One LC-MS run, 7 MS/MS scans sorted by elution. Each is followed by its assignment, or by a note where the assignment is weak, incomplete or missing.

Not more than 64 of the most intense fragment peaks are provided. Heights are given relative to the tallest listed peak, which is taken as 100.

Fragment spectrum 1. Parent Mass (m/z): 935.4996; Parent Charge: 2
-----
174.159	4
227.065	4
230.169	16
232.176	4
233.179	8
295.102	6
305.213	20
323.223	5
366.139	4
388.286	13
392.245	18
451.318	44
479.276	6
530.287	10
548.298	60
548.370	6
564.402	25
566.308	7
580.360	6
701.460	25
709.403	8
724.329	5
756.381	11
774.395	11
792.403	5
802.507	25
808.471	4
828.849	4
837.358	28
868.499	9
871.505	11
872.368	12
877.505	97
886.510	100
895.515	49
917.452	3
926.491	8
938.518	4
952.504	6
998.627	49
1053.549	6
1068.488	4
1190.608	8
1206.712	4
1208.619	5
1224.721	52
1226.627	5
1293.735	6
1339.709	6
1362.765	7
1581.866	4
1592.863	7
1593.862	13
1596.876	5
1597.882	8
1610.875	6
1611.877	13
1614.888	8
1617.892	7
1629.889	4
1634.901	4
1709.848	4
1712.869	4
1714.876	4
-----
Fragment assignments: {"y1 +K[TMTpro]": 451.32, "y2 +L": 564.40, "y3 +H": 701.46, "y4 +T": 802.51, "y6 +PV": 998.63, "y8 +PE": 1224.72, "b1 +[TMTpro]-S": 392.25, "b2 +S": 479.28, "b5 +S[Phospho]PE": 872.37, "b7 +PV": 1068.49, "y8-H2O": 1206.71, "y9-H3PO4": 1293.74, "b3-H3PO4": 548.30, "b5-H3PO4": 774.40, "b9-H3PO4": 1208.62, "precursor-H3PO4++": 886.51, "precursor-H2O++": 926.49, "whole tag": 305.21}
ID: [TMTpro]-SSS[Phospho]PEPVTHLK[TMTpro]
Estimated probability: 98%
Chemical formula: C67[13C]14H135N16[15N]4O27P; Calculated monoisotopic mass: 1868.9894 Da; Precursor error: -2.6 ppm; Explained intensity: 51%; Order taken from the database: P4-E5, P6-V7

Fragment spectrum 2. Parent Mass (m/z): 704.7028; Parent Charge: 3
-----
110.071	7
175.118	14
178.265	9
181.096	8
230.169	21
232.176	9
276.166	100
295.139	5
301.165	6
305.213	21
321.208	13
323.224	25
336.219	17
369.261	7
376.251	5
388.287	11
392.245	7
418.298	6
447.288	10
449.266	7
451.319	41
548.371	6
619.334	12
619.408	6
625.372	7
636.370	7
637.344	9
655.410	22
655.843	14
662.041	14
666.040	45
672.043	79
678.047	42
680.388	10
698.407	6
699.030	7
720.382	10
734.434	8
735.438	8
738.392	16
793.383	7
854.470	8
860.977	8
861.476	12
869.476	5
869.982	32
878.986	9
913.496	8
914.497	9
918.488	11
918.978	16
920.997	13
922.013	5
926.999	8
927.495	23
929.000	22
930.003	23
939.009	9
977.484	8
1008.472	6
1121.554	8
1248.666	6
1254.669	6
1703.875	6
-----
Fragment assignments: {"y1 +R": 175.12, "y2 +T": 276.17, "y8": 1008.47, "y9 +I": 1121.55, "b1++ +[TMTpro]-K[TMTpro]": 369.26, "b7++": 738.39, "b10++ +FVD": 918.98, "b3-H3PO4++": 447.29, "b6-H3PO4++": 625.37, "b10-H3PO4++": 869.98, "precursor-H3PO4+++": 672.04, "precursor-NH3+++": 699.03, "whole tag": 305.21}
ID: [TMTpro]-K[TMTpro]SS[Phospho]INEQFVDTR
Estimated probability: 80%
Competing matches: [TMTpro]-K[TMTpro]S[Phospho]SINEQFVDTR (15%)

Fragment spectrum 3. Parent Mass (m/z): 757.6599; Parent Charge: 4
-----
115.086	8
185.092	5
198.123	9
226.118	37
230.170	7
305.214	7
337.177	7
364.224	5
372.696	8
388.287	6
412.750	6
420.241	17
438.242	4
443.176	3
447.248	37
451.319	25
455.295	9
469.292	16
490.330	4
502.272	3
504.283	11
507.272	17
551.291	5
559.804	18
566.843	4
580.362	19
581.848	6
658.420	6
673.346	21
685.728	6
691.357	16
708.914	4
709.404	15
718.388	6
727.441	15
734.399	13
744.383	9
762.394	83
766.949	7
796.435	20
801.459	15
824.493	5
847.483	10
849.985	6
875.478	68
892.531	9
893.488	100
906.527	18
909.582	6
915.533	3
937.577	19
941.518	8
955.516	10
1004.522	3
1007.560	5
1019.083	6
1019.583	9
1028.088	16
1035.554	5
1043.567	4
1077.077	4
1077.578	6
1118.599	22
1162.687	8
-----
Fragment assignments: {"y1 +K[TMTpro]": 451.32, "y2 +E": 580.36, "y3 +E": 709.40, "y4 +S": 796.44, "y5 +P": 893.49, "y5++": 447.25, "y7 +PQ": 1118.60, "y7++": 559.80, "y14++": 1077.08, "y14+++": 718.39, "b1 +[TMTpro]-D": 420.24, "b2 +S": 507.27, "b4 +PS": 691.36, "b5 +A": 762.39, "b6 +I": 875.48, "b8 +PA": 1043.57, "b10++ +GK[TMTpro]": 766.95, "b13++ +S[Phospho]PL": 955.52, "y5-H2O++": 438.24, "y6-NH3": 1004.52, "y6-H2O++": 502.27, "y7-NH3++": 551.29, "y11-H3PO4++": 915.53, "y14-H3PO4++": 1028.09, "b4-H2O": 673.35, "b5-H2O": 744.38, "b11-H3PO4++": 801.46, "b12-H3PO4++": 849.99, "b13-H3PO4++": 906.53, "b15-H3PO4++": 1019.08, "a5": 734.40, "a6": 847.48, "SP internal": 185.09, "PQ-CO internal": 198.12, "PQ internal": 226.12, "PSEE internal": 443.18, "GK[TMTpro] internal": 490.33, "PAGK[TMTpro] internal": 658.42, "whole tag": 305.21, "b15-H3PO4++ 13C": 1019.58, "y14++ 13C": 1077.58}
ID: [TMTpro]-DSPSAIPAGK[TMTpro]S[Phospho]PLPQPSEEK[TMTpro]
Estimated probability: 98%
Chemical formula: C112[13C]21H219N26[15N]6O44P; Calculated monoisotopic mass: 3026.6147 Da; Precursor error: -1.4 ppm; Explained intensity: 79%; Order taken from the database: P3-S4, P7-A8, G9-K10, S11-L13, P14-Q15

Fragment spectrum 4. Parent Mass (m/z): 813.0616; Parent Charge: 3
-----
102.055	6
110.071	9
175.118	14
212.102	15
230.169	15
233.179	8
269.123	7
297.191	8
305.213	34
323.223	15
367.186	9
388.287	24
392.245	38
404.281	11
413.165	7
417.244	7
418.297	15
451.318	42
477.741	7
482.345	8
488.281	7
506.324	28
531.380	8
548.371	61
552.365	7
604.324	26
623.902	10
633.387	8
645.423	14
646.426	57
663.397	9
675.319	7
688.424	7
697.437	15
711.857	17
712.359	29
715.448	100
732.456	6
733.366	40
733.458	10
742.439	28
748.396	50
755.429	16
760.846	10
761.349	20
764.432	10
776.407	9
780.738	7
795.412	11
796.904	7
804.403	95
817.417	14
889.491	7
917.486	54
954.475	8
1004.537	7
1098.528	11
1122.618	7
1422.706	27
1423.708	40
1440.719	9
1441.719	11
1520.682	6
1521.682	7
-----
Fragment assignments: {"y1 +R": 175.12, "y3 +LE": 417.24, "y4 +A": 488.28, "y6 +PY": 748.40, "y14": 1520.68, "y14++": 760.85, "b1 +[TMTpro]-S": 392.25, "b3 +PD": 604.32, "b4 +E": 733.37, "b5 +A": 804.40, "b6 +L": 917.49, "y7-H3PO4": 817.42, "y8-H3PO4": 954.48, "y8-H3PO4++": 477.74, "y10-H3PO4": 1098.53, "y14-H3PO4": 1422.71, "y14-H3PO4++": 711.86, "a5": 776.41, "a6": 889.49, "PGG internal": 212.10, "PDEA internal": 413.17, "imm(E)": 102.06, "imm(H)": 110.07, "whole tag": 305.21, "y14-H3PO4++ 13C": 712.36, "y14-H3PO4 13C": 1423.71, "y14 13C": 1521.68}
ID: [TMTpro]-SPDEALPGGLGSHS[Phospho]PYALER
Estimated probability: 99%
Chemical formula: C97[13C]7H163N26[15N]2O37P; Calculated monoisotopic mass: 2436.1647 Da; Precursor error: -0.7 ppm; Explained intensity: 48%; Order taken from the database: P2-D3, P7-S14, P15-Y16, L18-E19

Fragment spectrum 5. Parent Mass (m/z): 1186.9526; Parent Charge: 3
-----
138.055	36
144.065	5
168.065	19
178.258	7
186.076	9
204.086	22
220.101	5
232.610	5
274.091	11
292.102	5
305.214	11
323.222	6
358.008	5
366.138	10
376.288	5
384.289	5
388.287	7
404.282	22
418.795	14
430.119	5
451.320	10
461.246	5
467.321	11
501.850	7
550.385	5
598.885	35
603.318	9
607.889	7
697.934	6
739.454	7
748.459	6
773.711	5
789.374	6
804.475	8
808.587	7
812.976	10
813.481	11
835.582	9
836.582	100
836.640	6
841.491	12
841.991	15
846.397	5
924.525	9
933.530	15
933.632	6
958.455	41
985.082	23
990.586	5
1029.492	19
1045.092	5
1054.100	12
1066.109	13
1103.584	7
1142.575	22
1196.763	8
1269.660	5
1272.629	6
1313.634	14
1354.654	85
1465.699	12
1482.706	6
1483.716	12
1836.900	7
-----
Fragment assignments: {"y4": 461.25, "y6 +AA": 603.32, "y9 +PEE": 958.46, "y10 +A": 1029.49, "y11 +L": 1142.58, "y13 +PD": 1354.65, "y14 +Q": 1482.71, "y18": 1836.90, "b1 +[TMTpro]-V": 404.28, "b2 +K[TMTpro]": 836.58, "b2++": 418.80, "b3 +P": 933.63, "b3++": 467.32, "b6-H3PO4": 1196.76, "b6-H3PO4++": 598.89, "b8-H3PO4++": 697.93, "b9-H3PO4++": 748.46, "b10-H3PO4++": 812.98, "b11-H3PO4++": 841.49, "b13-H3PO4++": 933.53, "b15-H3PO4++": 1054.10, "a1": 376.29, "a2": 808.59, "whole tag": 305.21, "b10-H3PO4++ 13C": 813.48, "b11-H3PO4++ 13C": 841.99}
ID: [TMTpro]-VK[TMTpro]PPPS[Phospho]PTTEGPSLQPDLAPEEAAGTQR
Estimated probability: 95%
Chemical formula: C140[13C]14H251N36[15N]4O53P; Calculated monoisotopic mass: 3557.8264 Da; Precursor error: +2.7 ppm; Explained intensity: 59%; Order taken from the database: P4-E10, G11-L14, P16-D17, P20-E22, G25-R28

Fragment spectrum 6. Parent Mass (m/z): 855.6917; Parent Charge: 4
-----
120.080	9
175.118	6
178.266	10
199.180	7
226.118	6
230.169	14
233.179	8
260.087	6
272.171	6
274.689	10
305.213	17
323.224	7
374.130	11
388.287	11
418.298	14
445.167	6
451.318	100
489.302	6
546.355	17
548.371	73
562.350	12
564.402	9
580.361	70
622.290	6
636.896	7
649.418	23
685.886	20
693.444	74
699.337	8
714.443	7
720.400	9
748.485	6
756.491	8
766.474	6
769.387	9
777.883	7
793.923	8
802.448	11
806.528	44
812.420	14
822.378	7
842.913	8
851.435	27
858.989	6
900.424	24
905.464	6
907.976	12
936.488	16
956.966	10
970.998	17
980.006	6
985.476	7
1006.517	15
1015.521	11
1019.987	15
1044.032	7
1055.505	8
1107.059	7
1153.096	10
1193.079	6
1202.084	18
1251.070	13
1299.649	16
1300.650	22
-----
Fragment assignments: {"y1 +K[TMTpro]": 451.32, "y2 +E": 580.36, "y3 +L": 693.44, "y4 +I": 806.53, "b9++": 842.91, "b10++ +D": 900.42, "b11++ +L": 956.97, "b12++ +G": 985.48, "b19++": 1251.07, "y2-H2O": 562.35, "y14-NH3++": 802.45, "b7-H3PO4++": 685.89, "b8-H2O++": 769.39, "b9-H3PO4++": 793.92, "b11-H3PO4++": 907.98, "b12-H3PO4++": 936.49, "b13-H3PO4++": 980.01, "b13-H2O++": 1019.99, "b14-H3PO4++": 1015.52, "b14-H2O++": 1055.51, "b15-H3PO4++": 1044.03, "b19-H3PO4++": 1202.08, "precursor-NH3++++": 851.44, "SGD internal": 260.09, "whole tag": 305.21}
ID: [TMTpro]-K[TMTpro]LNS[Phospho]GS[Phospho]LSEDLGSAGGSGDIILEK[TMTpro]
Estimated probability: 90%
Competing matches: [TMTpro]-K[TMTpro]LNSGS[Phospho]LS[Phospho]EDLGSAGGSGDIILEK[TMTpro] (5%)
Chemical formula: C122[13C]21H244N30[15N]6O54P2; Calculated monoisotopic mass: 3418.7455 Da; Precursor error: -2.3 ppm; Explained intensity: 56%; Order taken from the database: K1-E9, S13-D19

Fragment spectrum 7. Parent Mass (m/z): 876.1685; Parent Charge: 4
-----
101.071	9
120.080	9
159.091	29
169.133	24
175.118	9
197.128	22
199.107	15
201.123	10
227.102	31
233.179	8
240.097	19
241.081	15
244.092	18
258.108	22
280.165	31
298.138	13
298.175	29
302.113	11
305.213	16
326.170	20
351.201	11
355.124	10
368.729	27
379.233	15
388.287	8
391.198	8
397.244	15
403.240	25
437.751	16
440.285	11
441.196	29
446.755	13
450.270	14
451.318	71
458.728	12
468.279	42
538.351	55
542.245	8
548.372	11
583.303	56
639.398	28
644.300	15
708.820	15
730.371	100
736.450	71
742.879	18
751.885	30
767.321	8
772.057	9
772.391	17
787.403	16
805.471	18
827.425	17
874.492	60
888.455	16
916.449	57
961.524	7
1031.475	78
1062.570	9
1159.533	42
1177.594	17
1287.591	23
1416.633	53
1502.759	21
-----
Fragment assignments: {"y1 +K[TMTpro]": 451.32, "y2 +S": 538.35, "y3 +T": 639.40, "y4 +P": 736.45, "y4++": 368.73, "b1 +[TMTpro]-Y": 468.28, "b2 +D": 583.30, "b3 +F": 730.37, "b4 +W": 916.45, "b5 +D": 1031.48, "b6 +Q": 1159.53, "b7 +Q": 1287.59, "b8 +E": 1416.63, "y5-H3PO4": 805.47, "y5-H3PO4++": 403.24, "y6-H3PO4++": 446.76, "a1": 440.29, "a4": 888.46, "PV-CO internal": 169.13, "PV internal": 197.13, "PT internal": 199.11, "VT internal": 201.12, "EP internal": 227.10, "QE-H2O internal": 240.10, "DQ internal": 244.09, "QE internal": 258.11, "PVT-H2O internal": 280.17, "APE internal": 298.14, "PVT internal": 298.18, "WD internal": 302.11, "EPV internal": 326.17, "PVTV internal": 397.24, "PEVD internal": 441.20, "PEVDT internal": 542.25, "imm(Q)": 101.07, "imm(F)": 120.08, "imm(W)": 159.09, "whole tag": 305.21}
ID: [TMTpro]-YDFWDQQEPVTVAPEVDTSSS[Phospho]PTSK[TMTpro]
Estimated probability: 99%
Chemical formula: C140[13C]14H232N31[15N]4O55P; Calculated monoisotopic mass: 3500.6522 Da; Precursor error: -2.1 ppm; Explained intensity: 75%; Order taken from the database: P9-S21

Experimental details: Phosphoproteomics runs (pSer/pThr/pTyr) of TMT-labelled multiplexed samples, acquired in several TMT batches, each fractionated before LC-MS. The sample: fraction: 1. The protease here was trypsin. Peptide fragmentation: HCD.